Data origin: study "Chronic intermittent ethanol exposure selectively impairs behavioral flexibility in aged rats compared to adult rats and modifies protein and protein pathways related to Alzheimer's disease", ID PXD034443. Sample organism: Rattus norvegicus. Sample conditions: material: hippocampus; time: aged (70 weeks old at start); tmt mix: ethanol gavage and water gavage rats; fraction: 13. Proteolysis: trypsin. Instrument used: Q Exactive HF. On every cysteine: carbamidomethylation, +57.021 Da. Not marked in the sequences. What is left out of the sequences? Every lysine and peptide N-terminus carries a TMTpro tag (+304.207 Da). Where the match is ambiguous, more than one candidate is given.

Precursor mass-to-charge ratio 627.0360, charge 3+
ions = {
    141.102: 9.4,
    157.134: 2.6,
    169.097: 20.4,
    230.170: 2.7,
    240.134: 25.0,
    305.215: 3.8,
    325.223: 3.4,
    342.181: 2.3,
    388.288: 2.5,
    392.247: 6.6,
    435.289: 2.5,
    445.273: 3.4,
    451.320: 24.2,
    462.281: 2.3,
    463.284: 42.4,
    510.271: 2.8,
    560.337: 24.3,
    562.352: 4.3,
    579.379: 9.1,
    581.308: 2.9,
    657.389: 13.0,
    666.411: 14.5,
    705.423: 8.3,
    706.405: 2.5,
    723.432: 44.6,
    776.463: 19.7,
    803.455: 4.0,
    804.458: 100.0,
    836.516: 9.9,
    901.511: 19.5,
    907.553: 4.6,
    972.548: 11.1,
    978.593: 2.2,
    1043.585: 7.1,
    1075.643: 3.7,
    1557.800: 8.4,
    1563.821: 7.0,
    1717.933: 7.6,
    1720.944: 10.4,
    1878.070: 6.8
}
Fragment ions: 451.320 is y1, 579.379 is y2, 666.411 is y3, 723.432 is y4, 836.516 is y5, 907.553 is y6, 978.593 is y7, 1075.643 is y8, 392.247 is b1, 463.284 is b2, 560.337 is b3, 657.389 is b4, 804.458 is b5, 901.511 is b6, 972.548 is b7, 1043.585 is b8, 562.352 is y2-NH3, 705.423 is y4-H2O, 706.405 is y4-NH3, 445.273 is b2-H2O, 435.289 is a2, 776.463 is a5, 141.102 is int AP-CO, 169.097 is int AP, 240.134 is int PAA, 342.181 is int PPF, 510.271 is int PPFPA, 581.308 is int PPFPAA, 305.215 is tag ion
Call: SAPPFPAAIGSQK
Match probability: 0.99
Modifications: only the fixed ones; Formula: C74[13C]14H141N17[15N]4O23; Bonds covered: 12 of 12; Observed mass: 1878.086 Da